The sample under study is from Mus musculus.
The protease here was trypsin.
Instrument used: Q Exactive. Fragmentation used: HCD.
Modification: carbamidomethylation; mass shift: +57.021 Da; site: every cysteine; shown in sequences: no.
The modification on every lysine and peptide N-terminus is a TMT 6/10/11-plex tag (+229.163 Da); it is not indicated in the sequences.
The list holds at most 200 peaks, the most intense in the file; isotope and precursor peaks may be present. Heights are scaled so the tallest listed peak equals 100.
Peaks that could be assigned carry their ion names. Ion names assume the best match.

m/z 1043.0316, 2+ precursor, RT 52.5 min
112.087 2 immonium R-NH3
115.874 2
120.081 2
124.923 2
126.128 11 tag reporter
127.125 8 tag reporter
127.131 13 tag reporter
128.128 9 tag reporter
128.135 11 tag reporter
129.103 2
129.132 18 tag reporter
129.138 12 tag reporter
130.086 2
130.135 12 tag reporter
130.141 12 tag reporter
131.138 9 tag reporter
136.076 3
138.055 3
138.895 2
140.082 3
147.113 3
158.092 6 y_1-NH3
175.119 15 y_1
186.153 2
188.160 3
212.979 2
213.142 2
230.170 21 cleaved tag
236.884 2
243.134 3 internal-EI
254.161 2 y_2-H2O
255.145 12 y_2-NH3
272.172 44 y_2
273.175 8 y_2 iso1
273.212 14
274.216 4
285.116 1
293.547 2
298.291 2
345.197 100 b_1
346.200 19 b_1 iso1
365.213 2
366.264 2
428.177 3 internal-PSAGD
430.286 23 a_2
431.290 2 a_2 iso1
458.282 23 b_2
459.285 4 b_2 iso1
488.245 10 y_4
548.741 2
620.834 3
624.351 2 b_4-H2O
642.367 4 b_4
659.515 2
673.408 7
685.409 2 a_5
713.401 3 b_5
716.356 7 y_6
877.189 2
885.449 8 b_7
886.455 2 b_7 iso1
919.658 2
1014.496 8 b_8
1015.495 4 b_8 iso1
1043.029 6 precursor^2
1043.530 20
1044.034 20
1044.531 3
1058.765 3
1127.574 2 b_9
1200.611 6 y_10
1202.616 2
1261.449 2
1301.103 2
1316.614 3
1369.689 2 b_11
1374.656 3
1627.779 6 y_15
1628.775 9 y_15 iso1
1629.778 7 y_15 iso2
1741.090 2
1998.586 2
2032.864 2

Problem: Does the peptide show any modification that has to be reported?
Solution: No modification to report.

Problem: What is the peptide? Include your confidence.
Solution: DLPSAGDEILEVESEPR 99%

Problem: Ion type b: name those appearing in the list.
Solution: b1, b2, b4, b5, b7, b8, b9 and b11.

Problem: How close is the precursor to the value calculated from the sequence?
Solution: The expected m/z is 1043.0311, making the error +0.5 ppm.